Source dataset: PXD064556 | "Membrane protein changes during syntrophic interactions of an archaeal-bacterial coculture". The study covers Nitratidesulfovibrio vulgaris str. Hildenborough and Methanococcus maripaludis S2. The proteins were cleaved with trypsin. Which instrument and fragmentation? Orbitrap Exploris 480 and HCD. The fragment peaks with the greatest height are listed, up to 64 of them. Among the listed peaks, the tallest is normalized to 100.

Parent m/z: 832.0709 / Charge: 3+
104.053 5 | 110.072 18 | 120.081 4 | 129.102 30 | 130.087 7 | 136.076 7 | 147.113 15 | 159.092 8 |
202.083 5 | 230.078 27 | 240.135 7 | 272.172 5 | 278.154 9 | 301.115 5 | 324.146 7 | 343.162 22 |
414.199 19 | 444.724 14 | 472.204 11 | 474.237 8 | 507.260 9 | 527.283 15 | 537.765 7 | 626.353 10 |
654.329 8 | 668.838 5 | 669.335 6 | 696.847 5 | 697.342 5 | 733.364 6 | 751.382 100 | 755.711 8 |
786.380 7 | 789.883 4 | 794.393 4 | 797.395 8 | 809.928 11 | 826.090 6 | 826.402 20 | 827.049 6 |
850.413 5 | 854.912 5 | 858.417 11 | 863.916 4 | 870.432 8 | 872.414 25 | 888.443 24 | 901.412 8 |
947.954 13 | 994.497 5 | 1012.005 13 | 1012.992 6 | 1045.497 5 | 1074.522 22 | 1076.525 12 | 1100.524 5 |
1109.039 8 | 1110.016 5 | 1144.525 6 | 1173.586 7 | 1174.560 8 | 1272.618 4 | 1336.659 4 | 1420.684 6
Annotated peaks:
104.053	imm. M
110.072	imm. H
120.081	imm. F
129.102	y1-H2O
130.087	y1-NH3
136.076	imm. Y
147.113	y1
159.092	imm. W
202.083	a2
230.078	b2
278.154	y2
324.146	WH internal
343.162	b3
444.724	y7++
472.204	b4
474.237	PFTQ internal
507.260	y4
537.765	y8++
654.329	y5
668.838	y10++
669.335	y10++ isotope
751.382	y6
755.711	y17+++
786.380	b6
797.395	y12++
826.402	p-NH3+++
854.912	y13++
870.432	y7-H2O
872.414	b13++
888.443	y7
901.412	b7
947.954	y14++
1012.005	y15++
1074.522	y8
1076.525	y16++
1100.524	b17-NH3++
1109.039	b17++
1173.586	y9
1174.560	b18++
1336.659	y10
1420.684	b11
Candidates: {"NDLEKWDKEYVWHPFTQMK": "99%"}
Modifications: none | Molecular formula: C116H164N28O32S | Explained intensity: 77% | Backbone bonds with an ion: 15 of 18 | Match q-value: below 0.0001 | Protein match: Adenosylmethionine-8-amino-7-oxononanoate aminotransferase (bioA, Q6LYX0) | Position in protein: 9-27 | Species: Methanococcus maripaludis | Measured neutral mass: 2493.191 Da | Order taken from the database: N1-D2, K8-E9, T16-Q17